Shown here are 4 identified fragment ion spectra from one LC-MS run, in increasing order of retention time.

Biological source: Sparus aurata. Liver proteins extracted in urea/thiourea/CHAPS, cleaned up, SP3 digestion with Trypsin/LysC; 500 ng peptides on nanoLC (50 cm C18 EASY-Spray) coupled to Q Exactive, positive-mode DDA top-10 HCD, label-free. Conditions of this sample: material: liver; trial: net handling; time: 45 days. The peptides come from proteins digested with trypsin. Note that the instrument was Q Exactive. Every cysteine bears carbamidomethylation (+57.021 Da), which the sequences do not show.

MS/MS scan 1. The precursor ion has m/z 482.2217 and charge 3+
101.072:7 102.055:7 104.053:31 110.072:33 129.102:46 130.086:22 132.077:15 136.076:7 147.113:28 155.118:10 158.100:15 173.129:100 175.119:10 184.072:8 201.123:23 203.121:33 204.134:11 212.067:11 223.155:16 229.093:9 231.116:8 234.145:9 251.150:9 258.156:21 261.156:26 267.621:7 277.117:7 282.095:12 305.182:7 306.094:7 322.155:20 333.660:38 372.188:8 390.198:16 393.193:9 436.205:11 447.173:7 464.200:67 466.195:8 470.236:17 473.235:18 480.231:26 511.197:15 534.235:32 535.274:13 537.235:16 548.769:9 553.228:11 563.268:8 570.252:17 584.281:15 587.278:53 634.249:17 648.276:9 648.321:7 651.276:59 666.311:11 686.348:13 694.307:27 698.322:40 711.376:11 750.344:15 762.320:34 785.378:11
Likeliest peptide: NCGQTVHDEVASK (0.90)
PTMs: only the fixed ones; Chemical formula: C57H93N19O23S; Precursor error: +1.4 ppm; Protein: Hepatocyte growth factor-regulated tyrosine kinase substrate (HGS, A0A671YZJ3); Location: 67-79; Measured neutral mass: 1443.643 Da
Annotated peaks:
ion	m/z
y1	147.11
y2	234.15
y3	305.18
y6	648.32
y7	785.38
y7^2	393.19
y1-H2O	129.10
y1-NH3	130.09
y10-NH3^2	548.77
immonium Q	101.07
immonium E	102.06
immonium H	110.07

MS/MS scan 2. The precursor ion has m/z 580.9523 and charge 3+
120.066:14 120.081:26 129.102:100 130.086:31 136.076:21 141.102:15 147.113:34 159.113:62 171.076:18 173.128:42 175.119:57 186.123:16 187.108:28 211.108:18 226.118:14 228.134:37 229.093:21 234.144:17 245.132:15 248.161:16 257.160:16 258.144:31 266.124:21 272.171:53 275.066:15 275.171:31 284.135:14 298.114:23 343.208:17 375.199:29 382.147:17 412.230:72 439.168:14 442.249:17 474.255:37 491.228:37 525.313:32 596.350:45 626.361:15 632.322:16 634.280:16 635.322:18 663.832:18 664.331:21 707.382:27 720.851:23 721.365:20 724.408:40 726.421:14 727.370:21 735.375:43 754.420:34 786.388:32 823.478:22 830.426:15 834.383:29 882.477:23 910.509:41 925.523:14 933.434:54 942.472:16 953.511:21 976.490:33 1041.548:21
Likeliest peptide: VSGGGGGGGGGMSVQAIHQK (0.99)
PTMs: none; Chemical formula: C70H117N25O25S; Precursor error: -1.3 ppm; Protein: Desmoplakin (DSP, A0A671Y523); Location: 68-87; Measured neutral mass: 1739.835 Da
Annotated peaks:
ion	m/z
y1	147.11
y2	275.17
y3	412.23
y4	525.31
y5	596.35
y6	724.41
y7	823.48
y8	910.51
y9	1041.55
y13^2	635.32
y14^2	663.83
y16^2	720.85
b2	187.11
y1-H2O	129.10
y1-NH3	130.09
y2-H2O	257.16
y2-NH3	258.14
y6-NH3	707.38
b3-H2O	226.12
a2	159.11
int(GGGG)	229.09
y14^2+i	664.33

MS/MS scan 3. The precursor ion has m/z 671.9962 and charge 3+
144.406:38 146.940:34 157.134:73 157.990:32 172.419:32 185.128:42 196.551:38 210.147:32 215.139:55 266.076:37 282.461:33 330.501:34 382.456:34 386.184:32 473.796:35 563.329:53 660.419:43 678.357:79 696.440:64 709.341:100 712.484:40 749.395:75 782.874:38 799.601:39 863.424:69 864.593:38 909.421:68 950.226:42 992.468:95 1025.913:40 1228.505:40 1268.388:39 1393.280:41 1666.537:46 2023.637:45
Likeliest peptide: VTRTEFEELCADLFQR (0.90)
PTMs: only the fixed ones; Chemical formula: C87H136N24O29S; Precursor error: +2.1 ppm; Protein: Hypoxia up-regulated protein 1 (HYOU1, A0A671VD86); Location: 334-349; Measured neutral mass: 2012.967 Da
Annotated peaks:
ion	m/z
y4	563.33
y5	678.36
y6	749.40
y7	909.42
b7	863.42
b8	992.47
b13^2	782.87

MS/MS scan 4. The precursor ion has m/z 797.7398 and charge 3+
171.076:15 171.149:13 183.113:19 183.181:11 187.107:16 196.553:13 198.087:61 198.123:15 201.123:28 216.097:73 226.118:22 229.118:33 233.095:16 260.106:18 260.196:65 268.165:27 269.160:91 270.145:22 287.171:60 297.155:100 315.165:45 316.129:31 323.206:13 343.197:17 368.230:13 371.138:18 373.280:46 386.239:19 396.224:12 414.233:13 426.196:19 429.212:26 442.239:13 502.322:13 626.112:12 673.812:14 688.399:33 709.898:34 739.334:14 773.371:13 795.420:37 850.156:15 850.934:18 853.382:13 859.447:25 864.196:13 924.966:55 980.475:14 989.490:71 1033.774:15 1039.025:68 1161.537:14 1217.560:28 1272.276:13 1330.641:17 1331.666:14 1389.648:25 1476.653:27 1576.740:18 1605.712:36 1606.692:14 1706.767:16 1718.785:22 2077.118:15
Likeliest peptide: AGSVVEMQGDEMTRVIWELIK (0.99)
PTMs: none; Chemical formula: C104H171N27O33S2; Precursor error: +0.1 ppm; Protein: Isocitrate dehydrogenase [NADP] (IDH1, A0A671YFF8); Location: 13-33; Measured neutral mass: 2390.198 Da
Annotated peaks:
ion	m/z
y2	260.20
y3	373.28
y4	502.32
y5	688.40
y13^2	795.42
y14^2	859.45
y15^2	924.97
y16^2	989.49
y17^2	1039.03
b3	216.10
b4	315.17
b5	414.23
y14-NH3^2	850.93
y16-H2O^2	980.48
b3-H2O	198.09
b4-H2O	297.16
b5-H2O	396.22
a4	287.17
a5	386.24
int(SV)	187.11
int(VE-CO)	201.12
int(VE)	229.12
int(MT)	233.10
int(MQ)	260.11
int(WE)	316.13
int(GSVV)	343.20
int(IWE)	429.21